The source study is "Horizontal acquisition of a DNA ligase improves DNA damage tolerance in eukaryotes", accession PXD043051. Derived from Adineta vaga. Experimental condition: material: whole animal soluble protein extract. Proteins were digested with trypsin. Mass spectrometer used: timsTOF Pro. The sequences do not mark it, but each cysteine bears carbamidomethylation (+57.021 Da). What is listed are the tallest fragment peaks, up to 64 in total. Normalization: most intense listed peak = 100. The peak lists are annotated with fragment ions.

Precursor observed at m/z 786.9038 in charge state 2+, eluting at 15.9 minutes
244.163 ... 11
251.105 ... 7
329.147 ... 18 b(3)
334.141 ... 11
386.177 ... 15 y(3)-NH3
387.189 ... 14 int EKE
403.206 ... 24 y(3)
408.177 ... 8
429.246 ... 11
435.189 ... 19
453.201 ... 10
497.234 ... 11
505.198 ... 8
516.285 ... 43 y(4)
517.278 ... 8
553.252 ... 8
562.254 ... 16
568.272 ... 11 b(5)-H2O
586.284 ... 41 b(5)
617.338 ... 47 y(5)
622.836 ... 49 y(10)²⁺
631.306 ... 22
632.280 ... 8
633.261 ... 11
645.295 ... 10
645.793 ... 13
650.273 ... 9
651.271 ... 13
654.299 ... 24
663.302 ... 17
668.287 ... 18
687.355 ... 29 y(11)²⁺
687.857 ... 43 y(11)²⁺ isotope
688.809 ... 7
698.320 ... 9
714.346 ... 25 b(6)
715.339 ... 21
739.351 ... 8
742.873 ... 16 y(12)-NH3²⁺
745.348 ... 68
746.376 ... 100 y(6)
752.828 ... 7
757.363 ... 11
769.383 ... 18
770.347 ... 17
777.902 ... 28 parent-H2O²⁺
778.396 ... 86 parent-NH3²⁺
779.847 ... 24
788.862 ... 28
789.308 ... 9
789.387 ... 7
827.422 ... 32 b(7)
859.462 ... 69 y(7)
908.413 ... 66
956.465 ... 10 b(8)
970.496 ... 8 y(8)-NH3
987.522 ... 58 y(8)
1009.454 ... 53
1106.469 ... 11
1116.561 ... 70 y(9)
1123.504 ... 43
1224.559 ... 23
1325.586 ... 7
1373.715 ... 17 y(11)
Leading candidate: AQEKEQLETLNNR
Confidence: 0.99
Mods: none; Molecular formula: C64H109N21O25; Theoretical neutral mass: 1571.7903 Da; Explained intensity: 55%; Observed mass: 1571.793 Da; Residues whose order the peaks leave open: A1-Q2, N11-R13